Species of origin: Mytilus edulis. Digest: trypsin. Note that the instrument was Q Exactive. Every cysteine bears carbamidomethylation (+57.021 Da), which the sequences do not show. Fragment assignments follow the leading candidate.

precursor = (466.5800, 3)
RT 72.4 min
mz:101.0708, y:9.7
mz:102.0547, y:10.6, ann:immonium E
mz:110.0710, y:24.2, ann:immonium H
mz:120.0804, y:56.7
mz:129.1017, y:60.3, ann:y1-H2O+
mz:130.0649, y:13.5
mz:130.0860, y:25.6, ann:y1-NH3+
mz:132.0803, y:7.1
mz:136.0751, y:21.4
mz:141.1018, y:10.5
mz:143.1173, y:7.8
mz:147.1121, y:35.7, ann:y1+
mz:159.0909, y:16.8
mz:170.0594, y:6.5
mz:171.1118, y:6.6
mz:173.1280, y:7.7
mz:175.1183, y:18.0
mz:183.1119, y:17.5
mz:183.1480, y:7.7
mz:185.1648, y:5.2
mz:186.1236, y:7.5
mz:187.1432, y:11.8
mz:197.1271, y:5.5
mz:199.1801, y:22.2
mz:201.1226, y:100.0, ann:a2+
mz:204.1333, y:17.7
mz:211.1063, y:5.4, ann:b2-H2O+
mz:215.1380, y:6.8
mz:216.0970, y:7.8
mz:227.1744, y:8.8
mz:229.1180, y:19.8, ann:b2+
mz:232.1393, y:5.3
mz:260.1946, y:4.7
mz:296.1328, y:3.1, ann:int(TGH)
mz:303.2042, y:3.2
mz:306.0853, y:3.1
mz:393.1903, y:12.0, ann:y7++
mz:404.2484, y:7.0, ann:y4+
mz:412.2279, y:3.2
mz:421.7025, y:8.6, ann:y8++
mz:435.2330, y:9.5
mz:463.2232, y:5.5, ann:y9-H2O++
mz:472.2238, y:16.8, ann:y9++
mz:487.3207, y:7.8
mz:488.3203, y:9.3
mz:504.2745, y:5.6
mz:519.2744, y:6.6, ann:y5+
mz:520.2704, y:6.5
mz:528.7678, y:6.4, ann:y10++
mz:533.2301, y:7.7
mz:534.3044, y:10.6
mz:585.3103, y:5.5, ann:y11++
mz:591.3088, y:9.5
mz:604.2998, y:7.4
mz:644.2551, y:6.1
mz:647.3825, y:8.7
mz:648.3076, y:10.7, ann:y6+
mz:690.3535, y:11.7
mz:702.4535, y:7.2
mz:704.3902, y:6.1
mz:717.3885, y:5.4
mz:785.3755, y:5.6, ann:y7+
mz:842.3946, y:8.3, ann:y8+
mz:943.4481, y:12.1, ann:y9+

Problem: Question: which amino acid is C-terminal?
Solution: It is lysine (K).

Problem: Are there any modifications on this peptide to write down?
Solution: Modifications to report: none.

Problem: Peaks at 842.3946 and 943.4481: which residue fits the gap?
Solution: A gap of 101.0535 fits threonine (T), residue mass 101.0477.

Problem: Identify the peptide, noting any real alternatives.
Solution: DLLLTGHEDGTVK
Match probability: 99%